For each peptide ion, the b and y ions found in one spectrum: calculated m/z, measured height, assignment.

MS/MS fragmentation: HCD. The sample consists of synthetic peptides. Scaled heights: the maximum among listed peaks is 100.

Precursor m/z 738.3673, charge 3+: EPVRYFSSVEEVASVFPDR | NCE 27
(175.119,11) y1
(290.146,2) y2
(387.199,28) y3
(483.738,2) b8++
(510.261,3) y9++
(533.272,3) b9++
(534.267,68) y4
(597.793,15) b10++
(624.317,2) y11++
(633.336,31) y5
(662.314,38) b11++
(711.849,13) b12++
(720.367,87) y6
(747.367,6) b13++
(791.405,100) y7
(792.404,35) b6
(879.436,4) b7
(890.473,19) y8
(966.468,9) b8
(994.000,2) y17++
(1019.516,15) y9
(1065.536,17) b9
(1148.558,10) y10
(1194.579,14) b10
(1323.622,24) b11
(1422.690,3) b12

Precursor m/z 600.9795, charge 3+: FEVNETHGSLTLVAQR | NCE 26
(175.119,1) y1
(237.145,1) y4++
(277.118,35) b2
(293.687,1) y5++
(303.178,1) y2
(344.211,1) y6++
(374.215,11) y3
(376.187,4) b3
(429.193,1) b7++
(457.704,1) b8++
(473.283,16) y4
(490.230,1) b4
(501.220,2) b9++
(541.309,5) y10++
(557.762,1) b10++
(586.367,10) y5
(591.833,8) y11++
(608.286,3) b11++
(619.272,1) b5
(656.354,4) y12++
(664.828,1) b12++
(687.415,10) y6
(713.376,32) y13++
(714.362,5) b13++
(762.910,100) y14++
(800.499,2) y7
(827.431,23) y15++
(887.531,2) y8
(944.552,7) y9
(1001.432,2) b9
(1081.611,2) y10
(1114.516,2) b10
(1215.564,1) b11
(1328.648,1) b12

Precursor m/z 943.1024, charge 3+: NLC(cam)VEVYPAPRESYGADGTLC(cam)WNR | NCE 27
(228.134,13) b2
(388.165,24) b3
(475.241,2) y3
(487.233,5) b4
(616.276,7) b5
(635.272,2) y4
(715.344,6) b6
(748.356,2) y5
(878.408,2) b7
(891.405,11) y15++
(906.425,24) y7
(926.923,4) y16++
(975.450,100) y17++
(975.460,100) b8
(1021.452,2) y8
(1056.981,75) y18++
(1106.516,35) y19++
(1149.511,2) y10
(1171.037,73) y20++
(1220.571,49) y21++
(1300.586,47) y22++
(1399.606,2) y12

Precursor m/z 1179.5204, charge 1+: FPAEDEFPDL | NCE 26
(245.128,4) b2
(316.166,3) b3
(344.182,21) y3
(445.208,8) b4
(491.250,15) y4
(560.235,19) b5
(689.278,50) b6
(836.346,100) b7
(933.399,3) b8
(1032.452,8) y9
(1048.426,16) b9

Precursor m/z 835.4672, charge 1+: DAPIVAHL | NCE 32
(187.071,3) b2
(269.161,100) y2
(284.124,45) b3
(340.198,47) y3
(397.208,44) b4
(439.266,26) y4
(496.277,30) b5
(552.350,2) y5
(567.314,21) b6
(649.403,20) y6
(704.373,14) b7
(720.440,9) y7

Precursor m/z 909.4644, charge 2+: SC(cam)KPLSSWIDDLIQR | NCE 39
(175.119,55) y1
(248.070,31) b2
(303.178,12) y2
(416.262,14) y3
(529.346,67) y4
(644.373,70) y5
(759.400,21) y6
(872.484,16) y7
(1058.563,19) y8
(1145.595,23) y9
(1232.627,47) y10
(1345.711,14) y11
(1442.764,100) y12

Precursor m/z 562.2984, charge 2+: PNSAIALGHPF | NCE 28
(166.086,3) y1
(212.103,65) b2
(263.139,100) y2
(299.135,31) b3
(370.172,36) b4
(377.716,1) y7++
(400.198,8) y3
(431.233,13) b9++
(457.219,27) y4
(479.759,3) b10++
(483.256,19) b5
(513.772,1) y10++
(554.293,17) b6
(570.303,24) y5
(641.341,60) y6
(667.377,5) b7
(724.399,4) b8
(754.425,35) y7
(825.462,16) y8
(861.458,26) b9
(912.494,40) y9
(1026.537,23) y10